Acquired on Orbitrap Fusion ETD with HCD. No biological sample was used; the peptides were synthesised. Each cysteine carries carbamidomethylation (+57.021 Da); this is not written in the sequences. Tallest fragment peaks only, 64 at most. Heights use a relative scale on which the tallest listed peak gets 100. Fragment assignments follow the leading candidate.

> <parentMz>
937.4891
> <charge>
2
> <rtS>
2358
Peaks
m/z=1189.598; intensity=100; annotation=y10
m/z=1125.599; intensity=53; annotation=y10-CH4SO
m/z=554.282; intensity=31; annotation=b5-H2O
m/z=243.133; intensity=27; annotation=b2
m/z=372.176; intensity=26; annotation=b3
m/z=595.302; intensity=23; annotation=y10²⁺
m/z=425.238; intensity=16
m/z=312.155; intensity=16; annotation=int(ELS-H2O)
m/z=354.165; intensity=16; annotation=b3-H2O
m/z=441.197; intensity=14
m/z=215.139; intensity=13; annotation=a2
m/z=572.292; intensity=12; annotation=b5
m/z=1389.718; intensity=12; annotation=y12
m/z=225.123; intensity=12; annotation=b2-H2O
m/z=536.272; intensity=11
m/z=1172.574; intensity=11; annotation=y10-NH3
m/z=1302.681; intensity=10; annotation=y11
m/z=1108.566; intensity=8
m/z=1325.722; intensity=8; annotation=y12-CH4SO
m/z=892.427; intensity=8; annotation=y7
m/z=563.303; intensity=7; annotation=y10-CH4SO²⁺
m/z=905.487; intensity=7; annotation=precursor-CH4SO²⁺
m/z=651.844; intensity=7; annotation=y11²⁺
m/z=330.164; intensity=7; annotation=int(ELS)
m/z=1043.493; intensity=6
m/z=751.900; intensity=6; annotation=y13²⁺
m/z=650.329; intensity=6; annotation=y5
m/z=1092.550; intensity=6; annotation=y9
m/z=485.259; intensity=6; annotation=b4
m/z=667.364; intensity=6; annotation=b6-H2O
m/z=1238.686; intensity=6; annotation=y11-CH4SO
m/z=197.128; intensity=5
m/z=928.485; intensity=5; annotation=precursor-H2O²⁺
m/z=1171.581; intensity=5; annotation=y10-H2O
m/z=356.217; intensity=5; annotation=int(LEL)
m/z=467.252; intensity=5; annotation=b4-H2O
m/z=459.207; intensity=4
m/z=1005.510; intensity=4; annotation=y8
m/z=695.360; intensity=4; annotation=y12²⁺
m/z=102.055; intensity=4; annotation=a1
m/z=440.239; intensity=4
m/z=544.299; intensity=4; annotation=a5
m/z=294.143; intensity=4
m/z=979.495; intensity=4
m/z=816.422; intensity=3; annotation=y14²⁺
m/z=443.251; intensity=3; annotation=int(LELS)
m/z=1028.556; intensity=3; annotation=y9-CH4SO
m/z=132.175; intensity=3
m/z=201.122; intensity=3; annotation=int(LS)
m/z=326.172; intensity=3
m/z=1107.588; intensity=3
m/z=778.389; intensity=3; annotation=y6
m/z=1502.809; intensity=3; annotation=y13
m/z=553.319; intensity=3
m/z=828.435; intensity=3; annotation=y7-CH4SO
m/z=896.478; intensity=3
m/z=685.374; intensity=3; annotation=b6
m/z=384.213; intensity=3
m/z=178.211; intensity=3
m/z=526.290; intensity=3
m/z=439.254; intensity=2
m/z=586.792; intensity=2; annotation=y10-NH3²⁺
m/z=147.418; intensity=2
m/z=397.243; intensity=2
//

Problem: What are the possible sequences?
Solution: ELELSLPSLNQNM(+15.99)NKK
Match probability: 0.99